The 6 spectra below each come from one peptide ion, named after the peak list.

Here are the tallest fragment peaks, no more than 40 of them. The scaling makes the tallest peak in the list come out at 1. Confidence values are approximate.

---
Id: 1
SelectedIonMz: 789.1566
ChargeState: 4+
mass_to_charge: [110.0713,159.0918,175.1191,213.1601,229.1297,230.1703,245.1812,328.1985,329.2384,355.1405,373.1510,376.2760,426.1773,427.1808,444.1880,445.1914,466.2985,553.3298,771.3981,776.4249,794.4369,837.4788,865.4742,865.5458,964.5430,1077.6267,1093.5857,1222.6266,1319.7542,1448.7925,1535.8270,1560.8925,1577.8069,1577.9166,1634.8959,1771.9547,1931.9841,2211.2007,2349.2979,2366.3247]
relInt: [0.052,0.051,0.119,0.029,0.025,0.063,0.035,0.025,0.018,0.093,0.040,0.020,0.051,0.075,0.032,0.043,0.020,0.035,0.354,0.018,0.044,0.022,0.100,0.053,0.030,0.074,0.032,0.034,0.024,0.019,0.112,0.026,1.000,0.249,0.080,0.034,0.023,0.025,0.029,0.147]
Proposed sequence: (+229.16)-VHSPSGAVEEC(+57.02)HVSELEPDK(+229.16)YAVR (0.99)
Error: +0.2 ppm | Order not fixed by the main ion series: P4-G6, L16-E17, P18-D19, K20-V23
Explained peaks:
110.0713 → imm H
175.1191 → y1
230.1703 → whole tag
328.1985 → y3-NH3
329.2384 → b1
466.2985 → b2
553.3298 → b3
776.4249 → b6-H2O
794.4369 → b6
837.4788 → a7
865.4742 → b7
865.5458 → y5
964.5430 → b8
1077.6267 → y7
1093.5857 → b9
1222.6266 → b10
1319.7542 → y9
1448.7925 → y10
1535.8270 → y11
1634.8959 → y12
1771.9547 → y13
1931.9841 → y14

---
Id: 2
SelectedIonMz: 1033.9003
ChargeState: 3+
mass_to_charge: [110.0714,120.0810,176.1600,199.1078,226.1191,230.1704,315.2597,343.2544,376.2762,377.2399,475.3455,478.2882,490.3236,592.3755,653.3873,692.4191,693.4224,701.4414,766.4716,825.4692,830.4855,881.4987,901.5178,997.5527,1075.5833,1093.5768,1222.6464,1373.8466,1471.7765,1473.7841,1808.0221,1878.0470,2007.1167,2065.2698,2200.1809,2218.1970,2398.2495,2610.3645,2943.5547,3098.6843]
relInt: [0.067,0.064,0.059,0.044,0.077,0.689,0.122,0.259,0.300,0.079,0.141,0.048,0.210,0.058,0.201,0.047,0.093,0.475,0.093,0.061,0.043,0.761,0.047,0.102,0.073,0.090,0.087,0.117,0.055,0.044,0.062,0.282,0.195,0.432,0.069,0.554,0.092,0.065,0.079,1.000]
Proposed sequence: (+229.16)-LFYLDPDAQK(+229.16)LDFSSAEPEVK(+229.16) (0.99)
Error: +0.2 ppm | Order not fixed by the main ion series: P6-D7, A8-Q9, L11-D12, P18-E19
Explained peaks:
120.0810 → imm F
230.1704 → whole tag
315.2597 → a1
343.2544 → b1
376.2762 → y1
475.3455 → y2
490.3236 → b2
653.3873 → b3
701.4414 → y4
766.4716 → b4
825.4692 → b10²⁺
830.4855 → y5
881.4987 → b5
901.5178 → y6
1075.5833 → y8
1093.5768 → b7
1222.6464 → y9
1808.0221 → y12
1878.0470 → b12
2007.1167 → y14
2610.3645 → y19

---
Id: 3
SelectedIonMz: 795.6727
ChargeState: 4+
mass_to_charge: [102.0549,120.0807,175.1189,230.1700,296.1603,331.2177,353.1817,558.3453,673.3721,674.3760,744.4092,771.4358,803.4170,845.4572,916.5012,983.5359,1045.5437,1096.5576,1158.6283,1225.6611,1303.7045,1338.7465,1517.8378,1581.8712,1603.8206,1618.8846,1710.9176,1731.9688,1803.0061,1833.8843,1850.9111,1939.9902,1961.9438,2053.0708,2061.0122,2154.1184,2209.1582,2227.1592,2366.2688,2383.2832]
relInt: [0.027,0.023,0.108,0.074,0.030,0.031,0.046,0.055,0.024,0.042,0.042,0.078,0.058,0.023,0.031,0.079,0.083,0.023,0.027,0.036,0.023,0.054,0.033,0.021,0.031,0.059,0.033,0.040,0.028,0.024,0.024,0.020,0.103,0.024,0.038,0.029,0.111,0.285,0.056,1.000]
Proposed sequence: (+229.16)-SLQADTTNTDTALTTLEEALAEK(+229.16)ER (0.90)
Error: +0.2 ppm | Order not fixed by the main ion series: S1-Q3, A4-D5, T7-T11, T15-L16, E17-E24
Explained peaks:
102.0549 → imm E
175.1189 → y1
230.1700 → whole tag
558.3453 → b3
744.4092 → b5
845.4572 → b6
1303.7045 → y9
1517.8378 → y11
1618.8846 → y12
1731.9688 → y13
1803.0061 → y14

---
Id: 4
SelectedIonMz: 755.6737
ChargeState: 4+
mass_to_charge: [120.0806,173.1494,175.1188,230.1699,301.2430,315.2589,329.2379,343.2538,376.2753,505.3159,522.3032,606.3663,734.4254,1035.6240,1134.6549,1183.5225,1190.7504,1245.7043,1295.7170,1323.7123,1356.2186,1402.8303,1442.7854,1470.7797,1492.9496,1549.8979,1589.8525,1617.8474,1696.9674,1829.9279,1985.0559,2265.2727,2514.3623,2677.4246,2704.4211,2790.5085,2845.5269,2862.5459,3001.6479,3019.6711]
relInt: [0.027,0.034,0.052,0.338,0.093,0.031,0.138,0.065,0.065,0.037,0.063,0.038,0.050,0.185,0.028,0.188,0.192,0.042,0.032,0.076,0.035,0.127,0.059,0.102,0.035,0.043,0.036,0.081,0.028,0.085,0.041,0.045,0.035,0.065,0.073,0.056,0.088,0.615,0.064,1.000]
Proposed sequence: (+229.16)-LYGK(+229.16)DC(+57.02)QFFPDK(+229.16)VQTEK(+229.16) (0.99)
Error: -0.1 ppm | Order not fixed by the main ion series: G3-D5, C6-Q7, P10-D11, K12-V13
Explained peaks:
120.0806 → imm F
230.1699 → whole tag
315.2589 → a1
343.2538 → b1
376.2753 → y1
505.3159 → y2
606.3663 → y3
734.4254 → y4
1035.6240 → b5
1190.7504 → y6
1295.7170 → a7
1323.7123 → b7
1402.8303 → y8
1442.7854 → a8
1470.7797 → b8
1549.8979 → y9
1589.8525 → a9
1617.8474 → b9
1696.9674 → y10
1829.9279 → b11
1985.0559 → y12
2514.3623 → y15
2677.4246 → y16
3019.6711 → precursor

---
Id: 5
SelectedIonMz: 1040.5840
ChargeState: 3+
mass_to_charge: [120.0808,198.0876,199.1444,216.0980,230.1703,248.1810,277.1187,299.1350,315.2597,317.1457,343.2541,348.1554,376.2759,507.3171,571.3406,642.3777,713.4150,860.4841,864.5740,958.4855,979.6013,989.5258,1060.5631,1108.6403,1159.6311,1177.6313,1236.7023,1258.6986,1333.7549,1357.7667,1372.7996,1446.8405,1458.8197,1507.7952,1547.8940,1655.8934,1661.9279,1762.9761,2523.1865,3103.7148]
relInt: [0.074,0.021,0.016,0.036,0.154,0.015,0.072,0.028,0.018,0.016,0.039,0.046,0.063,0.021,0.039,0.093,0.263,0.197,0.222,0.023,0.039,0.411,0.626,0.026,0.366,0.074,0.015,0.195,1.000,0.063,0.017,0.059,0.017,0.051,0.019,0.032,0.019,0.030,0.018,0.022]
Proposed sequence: (+229.16)-INNAAFEAVVVTNTIPQEDK(+229.16)MK(+229.16) (0.99)
Error: -0.1 ppm | Order not fixed by the main ion series: none
Explained peaks:
120.0808 → imm F
198.0876 → int(TN-H2O)
199.1444 → int(VV)
216.0980 → int(TN)
230.1703 → whole tag
277.1187 → int(FE)
299.1350 → int(TNT-H2O)
315.2597 → a1
317.1457 → int(TNT)
343.2541 → b1
348.1554 → int(AFE)
376.2759 → y1
507.3171 → y2
571.3406 → b3
642.3777 → b4
713.4150 → b5
860.4841 → b6
864.5740 → y3
958.4855 → int(PQEDK(+229.16)M)
979.6013 → y4
989.5258 → b7
1060.5631 → b8
1108.6403 → y5
1159.6311 → b9
1236.7023 → y6
1258.6986 → b10
1333.7549 → y7
1357.7667 → b11
1446.8405 → y8
1458.8197 → b12
1547.8940 → y9
1655.8934 → b14-H2O
1661.9279 → y10
1762.9761 → y11

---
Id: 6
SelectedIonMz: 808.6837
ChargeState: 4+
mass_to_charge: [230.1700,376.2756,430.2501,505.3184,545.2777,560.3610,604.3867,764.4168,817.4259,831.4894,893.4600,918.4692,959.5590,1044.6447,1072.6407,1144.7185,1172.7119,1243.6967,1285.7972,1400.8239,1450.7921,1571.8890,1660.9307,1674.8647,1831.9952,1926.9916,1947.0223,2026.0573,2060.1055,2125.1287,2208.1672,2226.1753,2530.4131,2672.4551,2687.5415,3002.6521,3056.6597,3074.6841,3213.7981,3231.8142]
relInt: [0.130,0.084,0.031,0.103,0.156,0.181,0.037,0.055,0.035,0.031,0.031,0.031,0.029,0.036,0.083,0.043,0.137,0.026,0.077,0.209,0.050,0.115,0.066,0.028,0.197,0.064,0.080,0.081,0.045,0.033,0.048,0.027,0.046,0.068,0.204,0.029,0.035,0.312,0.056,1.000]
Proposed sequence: (+229.16)-DSLSNATPC(+57.02)AVLRPSGAVVTLEC(+57.02)VEK(+229.16) (0.90)
Error: +0.4 ppm | Order not fixed by the main ion series: D1-A6, P8-A17
Explained peaks:
230.1700 → whole tag
376.2756 → y1
505.3184 → y2
604.3867 → y3
764.4168 → y4
817.4259 → b6
893.4600 → y5
918.4692 → b7
1926.9916 → b17
2026.0573 → b18
2125.1287 → b19
2208.1672 → b20-H2O
2226.1753 → b20

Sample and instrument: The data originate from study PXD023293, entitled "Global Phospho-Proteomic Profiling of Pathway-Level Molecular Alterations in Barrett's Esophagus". The specimen is from Homo sapiens. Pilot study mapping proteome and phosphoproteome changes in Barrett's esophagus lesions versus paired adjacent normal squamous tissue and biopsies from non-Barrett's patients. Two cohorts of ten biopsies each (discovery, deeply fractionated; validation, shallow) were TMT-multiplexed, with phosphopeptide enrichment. Digestion was done with trypsin. Recorded on Q Exactive HF-X. Peaks come from MaxQuant's processed lists, in which most multiply charged fragments are given as 1+.